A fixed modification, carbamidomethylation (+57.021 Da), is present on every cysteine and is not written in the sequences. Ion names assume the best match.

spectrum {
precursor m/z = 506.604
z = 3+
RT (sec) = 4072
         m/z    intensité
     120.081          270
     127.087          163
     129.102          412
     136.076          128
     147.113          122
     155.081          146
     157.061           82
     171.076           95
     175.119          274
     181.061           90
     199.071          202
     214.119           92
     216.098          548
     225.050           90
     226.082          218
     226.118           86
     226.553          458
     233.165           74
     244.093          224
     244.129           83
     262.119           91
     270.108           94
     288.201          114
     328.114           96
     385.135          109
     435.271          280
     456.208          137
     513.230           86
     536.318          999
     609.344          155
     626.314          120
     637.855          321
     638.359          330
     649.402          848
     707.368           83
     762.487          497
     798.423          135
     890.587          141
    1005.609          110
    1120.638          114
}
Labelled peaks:
mz,ion
536.318,y4
649.402,y5
216.098,a2
762.487,y6
638.359,y11^2+i
637.855,y11^2
435.271,y3
175.119,y1
120.081,imm(F)
244.093,b2
226.082,b2-H2O
127.087,internal-GP-CO
609.344,y10^2
155.081,internal-GP
890.587,y7
456.208,internal-PDDK
1120.638,y9
288.201,y2
1005.609,y8
385.135,internal-GPDD
328.114,internal-PDD
270.108,internal-GPD
244.129,internal-DK
Candidate: NEGPDDKIITFLR [near certain, 99%]
Mods: none
Chemical formula: C67H108N18O22
Theoretical neutral mass: 1516.7886 Da
Matched intensity: 72%
Bond coverage: 11 of 12
Organism: Fervidobacterium pennivorans
Termini: one end was not made by the enzyme
Order not shown by the fragments: N1-E2

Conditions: Organism(s): Fervidobacterium pennivorans DSM 9078. Recorded for this sample: strain: DSM 9078; genome: CP003260. Proteins were cut into peptides with trypsin. The mass spectrometer used for acquisition was Orbitrap Exploris 480.